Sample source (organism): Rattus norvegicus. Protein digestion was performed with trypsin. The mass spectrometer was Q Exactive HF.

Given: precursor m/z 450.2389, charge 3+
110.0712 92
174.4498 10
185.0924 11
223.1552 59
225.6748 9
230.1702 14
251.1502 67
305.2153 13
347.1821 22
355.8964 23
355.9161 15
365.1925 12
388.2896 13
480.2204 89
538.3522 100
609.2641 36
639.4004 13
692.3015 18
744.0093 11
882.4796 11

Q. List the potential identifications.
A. HLNDETTSK(tmtpro)
Probability: 99%

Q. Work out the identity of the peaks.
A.
  110.0712 imm. H
  223.1552 a2
  251.1502 b2
  305.2153 intact tag
  347.1821 b3-H2O
  365.1925 b3
  480.2204 b4
  538.3522 y2
  609.2641 b5
  639.4004 y3
  692.3015 b6-H2O

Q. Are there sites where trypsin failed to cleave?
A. Missed sites: 0.

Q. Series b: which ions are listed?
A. b2, b3, b4 and b5.